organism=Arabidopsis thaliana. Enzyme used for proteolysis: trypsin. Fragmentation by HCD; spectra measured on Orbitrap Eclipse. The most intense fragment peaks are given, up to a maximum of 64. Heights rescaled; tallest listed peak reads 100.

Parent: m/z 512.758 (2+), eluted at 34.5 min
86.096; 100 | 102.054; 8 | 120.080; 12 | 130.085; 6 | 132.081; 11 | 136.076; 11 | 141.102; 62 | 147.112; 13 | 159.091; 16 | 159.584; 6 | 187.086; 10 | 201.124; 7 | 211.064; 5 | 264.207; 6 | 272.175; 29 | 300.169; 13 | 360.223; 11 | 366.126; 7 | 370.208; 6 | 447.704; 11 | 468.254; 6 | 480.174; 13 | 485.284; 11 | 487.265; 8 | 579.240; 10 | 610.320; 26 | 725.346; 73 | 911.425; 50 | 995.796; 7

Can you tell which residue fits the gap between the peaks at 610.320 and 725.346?
Between the peaks lies a gap of 115.026, matching aspartate (D), for which the residue mass is 115.027.

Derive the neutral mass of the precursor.
The neutral mass is 1023.501 Da, from (m/z − 1.00728) × 2.

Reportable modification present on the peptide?
No, none to report.

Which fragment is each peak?
y1 +K (147.112); y3 +NV (360.223); y5 +SY (610.320); y6 +D (725.346); y7 +W (911.425); b2 +IW (300.169); y1-NH3 (130.085); y7-NH3++ (447.704); a2 (272.175); int DSY (366.126); int DSYN (480.174); immonium L/I (86.096); immonium Y (136.076); immonium W (159.091)

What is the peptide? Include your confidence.
IWDSYNVK - very high, 99%

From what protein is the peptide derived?
T-complex protein 1 subunit gamma (CCT3, Q84WV1), residues 495 to 502; number of other genes with the same peptide: 1.

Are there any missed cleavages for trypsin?
Zero.

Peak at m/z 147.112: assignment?
The peak at m/z 147.112 is assigned to y1, which represents the last residue (K), charge 1+.

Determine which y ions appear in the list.
y1, y3, y5, y6 and y7.